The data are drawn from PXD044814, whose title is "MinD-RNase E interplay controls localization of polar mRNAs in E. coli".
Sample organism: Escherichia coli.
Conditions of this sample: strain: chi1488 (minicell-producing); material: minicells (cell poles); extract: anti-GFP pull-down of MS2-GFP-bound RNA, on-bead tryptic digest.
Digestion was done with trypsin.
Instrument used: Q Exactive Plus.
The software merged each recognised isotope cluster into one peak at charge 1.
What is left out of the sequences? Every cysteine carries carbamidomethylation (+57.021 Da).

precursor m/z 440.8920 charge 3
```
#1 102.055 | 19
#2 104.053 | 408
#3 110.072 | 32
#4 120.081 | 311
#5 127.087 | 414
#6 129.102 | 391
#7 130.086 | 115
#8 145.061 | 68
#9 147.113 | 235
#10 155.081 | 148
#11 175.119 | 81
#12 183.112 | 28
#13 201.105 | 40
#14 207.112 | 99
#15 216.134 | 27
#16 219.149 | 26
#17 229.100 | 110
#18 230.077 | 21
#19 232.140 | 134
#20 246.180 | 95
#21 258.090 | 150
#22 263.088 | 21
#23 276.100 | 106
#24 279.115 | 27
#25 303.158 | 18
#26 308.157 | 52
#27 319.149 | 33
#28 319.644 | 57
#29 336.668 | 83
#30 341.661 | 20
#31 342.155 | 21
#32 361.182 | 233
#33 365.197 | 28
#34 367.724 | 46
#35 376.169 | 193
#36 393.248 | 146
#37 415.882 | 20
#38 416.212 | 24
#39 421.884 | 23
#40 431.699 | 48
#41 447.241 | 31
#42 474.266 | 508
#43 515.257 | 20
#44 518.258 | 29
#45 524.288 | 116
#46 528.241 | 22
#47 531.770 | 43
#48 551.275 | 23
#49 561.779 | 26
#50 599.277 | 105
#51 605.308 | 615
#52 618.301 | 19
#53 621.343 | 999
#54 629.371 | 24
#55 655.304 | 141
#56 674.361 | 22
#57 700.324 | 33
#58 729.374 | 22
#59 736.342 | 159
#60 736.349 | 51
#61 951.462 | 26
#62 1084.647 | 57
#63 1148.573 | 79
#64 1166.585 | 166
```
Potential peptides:
#1 GPSKDNTPMFVK: 99%
Modified residues: none
Molecular formula: C58H93N15O18S
Calculated mass: 1319.6544 Da
Mass error: -0.2 ppm
Organism: Escherichia coli
Precursor neutral mass: 1319.654 Da
Termini: one end was not made by the enzyme
Residues the ladder does not order: S3-K4, D5-N6
Peaks accounted for:
y_1	147.113
y_2	246.180
y_3	393.248
y_4	524.288
y_5	621.343
y_8	951.462
y_10	1166.585
y_11^3	421.884
b_2	155.081
b_6	599.277
b_7	700.324
y_1-H2O	129.102
y_1-NH3	130.086
y_9-NH3^2	531.770
y_10-H2O	1148.573
b_7-H2O^2	341.661
b_7-NH3^2	342.155
a_2	127.087
int PM-CO	201.105
int SK	216.134
int PM	229.100
int DN	230.077
int MF	279.115
int PMF	376.169
imm. M	104.053
imm. F	120.081